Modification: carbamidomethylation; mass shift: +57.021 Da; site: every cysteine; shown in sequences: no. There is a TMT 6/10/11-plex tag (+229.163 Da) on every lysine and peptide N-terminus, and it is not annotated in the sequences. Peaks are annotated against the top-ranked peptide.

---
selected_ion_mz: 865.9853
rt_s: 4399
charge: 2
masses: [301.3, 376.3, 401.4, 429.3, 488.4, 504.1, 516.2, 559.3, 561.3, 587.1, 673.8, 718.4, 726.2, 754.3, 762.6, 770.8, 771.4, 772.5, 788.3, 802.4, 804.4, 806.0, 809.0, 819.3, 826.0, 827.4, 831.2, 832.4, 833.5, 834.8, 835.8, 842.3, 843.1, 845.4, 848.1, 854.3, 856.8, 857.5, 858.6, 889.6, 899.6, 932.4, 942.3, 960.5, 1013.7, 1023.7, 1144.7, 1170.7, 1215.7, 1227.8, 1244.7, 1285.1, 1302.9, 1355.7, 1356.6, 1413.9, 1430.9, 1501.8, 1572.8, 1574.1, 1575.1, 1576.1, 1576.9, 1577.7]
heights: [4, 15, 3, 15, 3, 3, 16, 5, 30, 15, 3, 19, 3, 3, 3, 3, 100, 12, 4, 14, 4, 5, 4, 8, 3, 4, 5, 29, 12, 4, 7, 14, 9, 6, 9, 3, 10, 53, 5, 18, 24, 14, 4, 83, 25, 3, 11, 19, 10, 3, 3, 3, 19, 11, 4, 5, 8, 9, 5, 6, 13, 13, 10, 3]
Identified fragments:
376.3	y1
561.3	y3
771.4	y5
842.3	y6
899.6	y7
1013.7	y8
1144.7	y9
1215.7	y10
1302.9	y11
1430.9	y12
301.3	b1
429.3	b2
516.2	b3
587.1	b4
718.4	b5
832.4	b6
889.6	b7
960.5	b8
1170.7	b10
1227.8	b11
1355.7	b12
754.3	y5-NH3
1413.9	y12-NH3
401.4	a2
488.4	a3
559.3	a4
804.4	a6
932.4	a8
856.8	prec-H2O++
772.5	y5 isotope
833.5	b6 isotope
843.1	y6 isotope
1356.6	b12 isotope
Interpretation: AQSAMNGAPLGQK
Conf.: 99%
Modifications: only the fixed ones
Error: +0.6 ppm
Explained intensity: 72%
Backbone bonds with an ion: 11 of 12
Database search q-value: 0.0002
Species: Paratrimastix pyriformis
Order taken from the database: P9-L10

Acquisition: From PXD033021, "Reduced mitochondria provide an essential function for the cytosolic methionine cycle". The sample was taken from Paratrimastix pyriformis. Conditions of this sample: material: cells; tmt channels: differential centrifugation subcellular fractions (LOPIT). Proteolytic enzyme: trypsin. Run on Orbitrap Fusion, fragmented with CID. MS2 resolution: low (0.5 m/z tolerance).